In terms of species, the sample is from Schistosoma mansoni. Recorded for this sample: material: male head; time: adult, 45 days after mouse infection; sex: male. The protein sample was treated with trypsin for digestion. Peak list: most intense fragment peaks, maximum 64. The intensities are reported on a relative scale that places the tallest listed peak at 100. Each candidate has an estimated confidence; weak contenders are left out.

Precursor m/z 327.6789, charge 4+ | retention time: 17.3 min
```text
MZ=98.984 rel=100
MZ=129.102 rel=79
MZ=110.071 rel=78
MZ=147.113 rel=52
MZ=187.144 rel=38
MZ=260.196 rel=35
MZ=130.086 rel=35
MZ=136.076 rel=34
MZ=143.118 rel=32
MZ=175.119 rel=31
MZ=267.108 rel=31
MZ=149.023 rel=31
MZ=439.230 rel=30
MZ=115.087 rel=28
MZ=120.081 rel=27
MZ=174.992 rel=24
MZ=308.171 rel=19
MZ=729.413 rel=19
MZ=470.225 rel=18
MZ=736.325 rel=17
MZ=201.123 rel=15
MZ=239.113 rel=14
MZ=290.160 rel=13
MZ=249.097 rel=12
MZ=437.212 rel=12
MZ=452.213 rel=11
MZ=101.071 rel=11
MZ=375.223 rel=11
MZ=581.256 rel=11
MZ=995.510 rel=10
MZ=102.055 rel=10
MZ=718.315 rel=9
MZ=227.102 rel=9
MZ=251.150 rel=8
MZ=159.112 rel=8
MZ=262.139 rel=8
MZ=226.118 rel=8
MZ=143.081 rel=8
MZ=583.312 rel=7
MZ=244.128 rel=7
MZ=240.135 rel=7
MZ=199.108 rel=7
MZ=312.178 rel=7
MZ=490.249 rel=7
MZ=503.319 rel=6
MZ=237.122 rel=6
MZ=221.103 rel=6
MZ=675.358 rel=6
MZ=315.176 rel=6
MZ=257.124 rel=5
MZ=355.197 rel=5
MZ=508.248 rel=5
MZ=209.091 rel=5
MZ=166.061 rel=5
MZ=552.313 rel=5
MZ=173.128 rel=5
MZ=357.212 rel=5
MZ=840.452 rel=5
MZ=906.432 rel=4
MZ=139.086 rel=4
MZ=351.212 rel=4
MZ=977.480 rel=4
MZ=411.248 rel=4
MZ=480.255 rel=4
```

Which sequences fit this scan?
  AAGIHEPEKDIK (0.99)

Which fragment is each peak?
y1+ 147.113 | y2+ 260.196 | y3+ 375.223 | y4+ 503.319 | y6+ 729.413 | y8+ 995.510 | y10++ 583.312 | b2+ 143.081 | y1-H2O+ 129.102 | y1-NH3+ 130.086 | y3-H2O+ 357.212 | y5-NH3++ 308.171 | y7-H2O+ 840.452 | a2+ 115.087 | internal PEK 355.197 | internal GIHE 437.212 | internal PEKD 470.225 | immonium E 102.055 | immonium H 110.071

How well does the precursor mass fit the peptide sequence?
Against the calculated m/z of 327.6793, the error is -1.2 ppm.

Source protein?
Metallo-beta-lactamase domain-containing protein 1 (A0A5K4F0M2), residues 58 to 69.

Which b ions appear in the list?
b2.